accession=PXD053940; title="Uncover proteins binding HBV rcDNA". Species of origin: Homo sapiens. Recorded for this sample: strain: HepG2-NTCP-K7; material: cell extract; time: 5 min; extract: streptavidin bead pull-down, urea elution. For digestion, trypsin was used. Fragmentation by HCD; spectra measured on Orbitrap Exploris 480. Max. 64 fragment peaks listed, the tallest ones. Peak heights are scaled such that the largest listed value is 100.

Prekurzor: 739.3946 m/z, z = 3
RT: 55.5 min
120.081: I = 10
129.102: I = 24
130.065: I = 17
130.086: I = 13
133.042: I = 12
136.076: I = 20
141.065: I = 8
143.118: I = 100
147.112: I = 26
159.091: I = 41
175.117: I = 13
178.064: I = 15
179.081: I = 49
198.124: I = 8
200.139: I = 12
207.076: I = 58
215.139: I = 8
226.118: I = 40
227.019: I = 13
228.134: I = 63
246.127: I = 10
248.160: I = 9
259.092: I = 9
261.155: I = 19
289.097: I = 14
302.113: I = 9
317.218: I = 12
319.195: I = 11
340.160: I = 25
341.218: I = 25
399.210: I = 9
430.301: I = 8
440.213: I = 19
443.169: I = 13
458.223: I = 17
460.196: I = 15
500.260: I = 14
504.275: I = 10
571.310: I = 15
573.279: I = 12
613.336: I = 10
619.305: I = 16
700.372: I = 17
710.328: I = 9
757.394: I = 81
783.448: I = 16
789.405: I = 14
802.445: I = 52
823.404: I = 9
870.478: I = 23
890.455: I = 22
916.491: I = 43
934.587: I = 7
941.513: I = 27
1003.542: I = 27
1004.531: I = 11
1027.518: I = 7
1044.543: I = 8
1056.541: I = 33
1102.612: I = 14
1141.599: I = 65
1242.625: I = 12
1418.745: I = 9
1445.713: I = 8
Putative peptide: [Carbamidomethyl]-LGLLDTQTSQVLTAVDKDNK
Match probability: 0.70
Also possible: anything else (prob. 0.30)
Fragment ions: 147.112 y1 | 261.155 y2 | 504.275 y4 | 619.305 y5 | 789.405 y7 | 890.455 y8 | 1003.542 y9 | 1102.612 y10 | 1418.745 y13 | 228.134 b2 | 341.218 b3 | 129.102 y1-H2O | 130.086 y1-NH3 | 143.118 a1 | 200.139 a2 | 458.223 int LDTQ